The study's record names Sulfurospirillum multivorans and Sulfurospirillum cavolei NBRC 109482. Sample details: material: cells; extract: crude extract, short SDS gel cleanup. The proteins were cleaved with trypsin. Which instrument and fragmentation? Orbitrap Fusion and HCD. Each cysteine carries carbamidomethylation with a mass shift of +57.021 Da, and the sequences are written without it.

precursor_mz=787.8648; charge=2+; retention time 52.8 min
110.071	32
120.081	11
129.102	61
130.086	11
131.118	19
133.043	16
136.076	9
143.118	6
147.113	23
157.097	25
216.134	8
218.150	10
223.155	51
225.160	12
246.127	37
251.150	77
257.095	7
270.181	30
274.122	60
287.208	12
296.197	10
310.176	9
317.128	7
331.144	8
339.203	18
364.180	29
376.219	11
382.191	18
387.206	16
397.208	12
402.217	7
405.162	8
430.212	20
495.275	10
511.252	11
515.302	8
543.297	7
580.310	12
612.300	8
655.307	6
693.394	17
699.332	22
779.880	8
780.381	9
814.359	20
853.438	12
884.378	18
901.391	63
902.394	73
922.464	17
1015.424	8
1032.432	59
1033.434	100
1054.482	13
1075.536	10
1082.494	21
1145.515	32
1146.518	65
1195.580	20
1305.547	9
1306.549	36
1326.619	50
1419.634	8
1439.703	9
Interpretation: GVLCLMSDSTNSYK
Confidence: 99%
Could also be: none
Molecular formula: C65H107N17O24S2
Monoisotopic mass: 1573.7116 Da
Share of listed intensity explained: 34%
Cleavages seen: 12 of 13
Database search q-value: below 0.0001
Peak labels: 129.10 a2, 130.09 y1-NH3, 133.04 immonium C(cam), 136.08 immonium Y, 147.11 y1, 157.10 b2, 270.18 b3, 310.18 y2, 387.21 internal LCL, 397.21 y3, 402.22 a4, 405.16 internal CLM, 430.21 b4, 511.25 y4, 515.30 a5, 543.30 b5, 612.30 y5, 699.33 y6, 814.36 y7, 901.39 y8, 1032.43 y9, 1145.52 y10, 1305.55 y11